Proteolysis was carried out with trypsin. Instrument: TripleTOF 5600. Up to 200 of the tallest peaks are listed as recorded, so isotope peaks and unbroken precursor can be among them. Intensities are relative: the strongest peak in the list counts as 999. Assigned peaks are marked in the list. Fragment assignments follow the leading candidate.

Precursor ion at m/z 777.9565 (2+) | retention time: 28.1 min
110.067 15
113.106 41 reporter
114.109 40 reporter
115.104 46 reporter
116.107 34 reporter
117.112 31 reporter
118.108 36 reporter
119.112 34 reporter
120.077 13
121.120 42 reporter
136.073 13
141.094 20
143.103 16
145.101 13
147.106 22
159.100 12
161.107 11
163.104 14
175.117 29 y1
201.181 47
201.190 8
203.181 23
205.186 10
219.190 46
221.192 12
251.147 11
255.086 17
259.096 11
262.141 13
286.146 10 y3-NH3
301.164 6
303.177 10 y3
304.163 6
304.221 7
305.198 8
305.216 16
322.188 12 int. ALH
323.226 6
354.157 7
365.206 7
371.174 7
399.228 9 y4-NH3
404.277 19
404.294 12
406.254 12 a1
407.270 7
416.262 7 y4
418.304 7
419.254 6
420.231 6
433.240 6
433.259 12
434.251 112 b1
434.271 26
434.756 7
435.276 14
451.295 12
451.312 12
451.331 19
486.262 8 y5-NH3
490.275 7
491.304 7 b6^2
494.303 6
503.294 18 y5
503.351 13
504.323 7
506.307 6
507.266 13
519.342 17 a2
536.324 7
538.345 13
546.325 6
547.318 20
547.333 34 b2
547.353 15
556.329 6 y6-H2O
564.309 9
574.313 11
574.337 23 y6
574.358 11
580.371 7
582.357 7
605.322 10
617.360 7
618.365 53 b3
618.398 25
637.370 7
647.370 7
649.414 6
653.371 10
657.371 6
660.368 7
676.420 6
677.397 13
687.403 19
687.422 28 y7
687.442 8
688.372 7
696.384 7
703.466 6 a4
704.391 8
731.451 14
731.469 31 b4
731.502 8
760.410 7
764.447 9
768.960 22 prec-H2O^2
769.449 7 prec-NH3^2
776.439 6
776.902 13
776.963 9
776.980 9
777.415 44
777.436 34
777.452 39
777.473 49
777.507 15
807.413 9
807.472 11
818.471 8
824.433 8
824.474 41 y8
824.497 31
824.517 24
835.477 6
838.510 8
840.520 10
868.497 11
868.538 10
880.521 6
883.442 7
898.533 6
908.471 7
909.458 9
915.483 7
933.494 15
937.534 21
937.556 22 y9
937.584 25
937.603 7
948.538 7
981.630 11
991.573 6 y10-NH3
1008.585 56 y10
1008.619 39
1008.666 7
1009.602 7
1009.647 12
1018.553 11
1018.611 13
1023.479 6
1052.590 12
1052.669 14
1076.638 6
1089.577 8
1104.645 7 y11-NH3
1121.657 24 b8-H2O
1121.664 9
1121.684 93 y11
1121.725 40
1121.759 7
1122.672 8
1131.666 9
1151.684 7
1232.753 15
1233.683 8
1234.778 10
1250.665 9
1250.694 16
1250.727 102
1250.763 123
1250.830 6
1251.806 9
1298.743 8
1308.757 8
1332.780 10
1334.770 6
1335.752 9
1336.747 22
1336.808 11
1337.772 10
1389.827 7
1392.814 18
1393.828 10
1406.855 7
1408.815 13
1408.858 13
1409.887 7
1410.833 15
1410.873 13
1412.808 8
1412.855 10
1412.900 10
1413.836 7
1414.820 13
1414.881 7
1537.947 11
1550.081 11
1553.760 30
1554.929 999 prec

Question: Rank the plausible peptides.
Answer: (itraq8)-EIALHLASLGAR
Posterior probability: 99%

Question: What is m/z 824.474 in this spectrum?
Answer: At m/z 824.474: y8, corresponding to the last 8 residues (HLASLGAR), charge 1+.